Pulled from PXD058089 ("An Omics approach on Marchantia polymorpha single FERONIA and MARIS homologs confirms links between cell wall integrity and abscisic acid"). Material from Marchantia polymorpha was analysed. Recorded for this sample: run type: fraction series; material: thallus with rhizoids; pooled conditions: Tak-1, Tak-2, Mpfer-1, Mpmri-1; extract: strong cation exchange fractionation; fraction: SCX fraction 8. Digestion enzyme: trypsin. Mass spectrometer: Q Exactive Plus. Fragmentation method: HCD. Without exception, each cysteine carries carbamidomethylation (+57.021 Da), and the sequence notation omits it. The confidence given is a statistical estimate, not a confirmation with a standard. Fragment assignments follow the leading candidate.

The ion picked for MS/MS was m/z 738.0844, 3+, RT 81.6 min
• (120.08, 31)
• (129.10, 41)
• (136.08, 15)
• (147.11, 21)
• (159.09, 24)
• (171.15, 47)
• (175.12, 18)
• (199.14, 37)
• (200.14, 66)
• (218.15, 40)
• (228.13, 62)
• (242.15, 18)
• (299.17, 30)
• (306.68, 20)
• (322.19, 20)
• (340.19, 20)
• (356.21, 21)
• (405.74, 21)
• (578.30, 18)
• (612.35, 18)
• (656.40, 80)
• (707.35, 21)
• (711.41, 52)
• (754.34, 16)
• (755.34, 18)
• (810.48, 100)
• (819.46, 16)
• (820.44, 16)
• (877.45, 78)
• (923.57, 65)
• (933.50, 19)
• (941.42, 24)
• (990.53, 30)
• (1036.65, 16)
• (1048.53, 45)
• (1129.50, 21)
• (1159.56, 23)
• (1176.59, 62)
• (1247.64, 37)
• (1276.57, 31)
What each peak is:
147.11 → y1
218.15 → y2
656.40 → y6
819.46 → y7
933.50 → y8
1048.53 → y9
1176.59 → y10
612.35 → b6
306.68 → b6^2
711.41 → b7
356.21 → b7^2
810.48 → b8
405.74 → b8^2
923.57 → b9
1036.65 → b10
129.10 → y1-H2O
200.14 → y2-H2O
1159.56 → y10-NH3
171.15 → int VV-CO
199.14 → int VV
242.15 → int LQ
340.19 → int PEL
136.08 → imm. Y
Ranking:
1. KVANQAVVLLQDNYPELVAK 0.99
Modifications: none; Precursor error: +2.3 ppm; Intensity explained: 63%; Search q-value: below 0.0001; Precursor neutral mass: 2211.231 Da; Residues the ladder does not order: K1-A6, P15-V18
Looks chimeric with: NLAGEIGLEFQQR (2+), giving y1 175.12, b2 228.13, b3 299.17, y4 578.30, y5 707.35, y7 877.45, y8 990.53, y11 1247.64